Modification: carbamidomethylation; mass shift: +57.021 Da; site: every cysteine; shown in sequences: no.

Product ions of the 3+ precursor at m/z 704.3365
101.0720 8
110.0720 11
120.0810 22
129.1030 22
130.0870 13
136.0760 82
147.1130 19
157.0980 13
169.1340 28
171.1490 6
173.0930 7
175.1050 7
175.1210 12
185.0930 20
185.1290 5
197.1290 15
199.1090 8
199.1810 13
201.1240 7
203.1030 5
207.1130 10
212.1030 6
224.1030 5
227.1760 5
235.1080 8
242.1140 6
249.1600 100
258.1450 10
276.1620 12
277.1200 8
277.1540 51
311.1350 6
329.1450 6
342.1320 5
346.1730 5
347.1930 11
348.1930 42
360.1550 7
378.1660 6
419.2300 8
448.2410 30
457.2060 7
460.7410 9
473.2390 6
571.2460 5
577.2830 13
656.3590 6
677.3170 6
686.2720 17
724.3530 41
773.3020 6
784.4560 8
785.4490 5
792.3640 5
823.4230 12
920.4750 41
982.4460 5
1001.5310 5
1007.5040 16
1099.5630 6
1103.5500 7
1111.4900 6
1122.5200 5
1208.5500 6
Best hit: YIAAPSGSQNDSPVFETAEK
Confidence: secure
Modified residues: none | Calculated monoisotopic mass: 2109.9855 Da | Precursor mass error: +1.0 ppm | Explained intensity: 76% | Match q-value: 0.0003 | Protein match: Bifunctional purine biosynthesis protein (ad-5, Q7SDI1) | Protein positions: 560-579 | Protein's organism: Neurospora crassa | Neutral mass: 2109.988 Da | Residues the ladder does not order: Y1-I2, P5-D11, A18-E19
Assignments:
- immonium Q, 101.0720
- immonium F, 120.0810
- y1-H2O, 129.1030
- y1-NH3, 130.0870
- immonium Y, 136.0760
- y1, 147.1130
- internal-PS-CO, 157.0980
- internal-PV-CO, 169.1340
- internal-TA, 173.0930
- internal-PS, 185.0930
- internal-IA, 185.1290
- internal-PV, 197.1290
- internal-PSG-H2O, 224.1030
- internal-PSG, 242.1140
- a2, 249.1600
- y2-H2O, 258.1450
- internal-FE, 277.1200
- b2, 277.1540
- internal-PSGS, 329.1450
- y3, 347.1930
- b3, 348.1930
- internal-SGSQ, 360.1550
- internal-FET, 378.1660
- b4, 419.2300
- y4, 448.2410
- internal-PSGSQ, 457.2060
- y8^2, 460.7410
- internal-PVFE, 473.2390
- internal-PSGSQN, 571.2460
- y5, 577.2830
- y6, 724.3530
- y7, 823.4230
- y8, 920.4750
- y9, 1007.5040

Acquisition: Sample species: Neurospora crassa. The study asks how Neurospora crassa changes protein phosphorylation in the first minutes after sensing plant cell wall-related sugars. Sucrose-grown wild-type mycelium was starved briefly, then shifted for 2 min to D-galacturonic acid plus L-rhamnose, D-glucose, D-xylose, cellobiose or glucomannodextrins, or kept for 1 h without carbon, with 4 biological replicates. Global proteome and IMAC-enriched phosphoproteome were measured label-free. Recorded for this sample: strain: FGSC 2489; genotype: wild type; medium: Vogel's salts, pre-grown on 2% sucrose; treatment: cellobiose; dose: 0.5%; time: 2 minute. Proteolysis: trypsin. Instrument for these spectra: Q Exactive.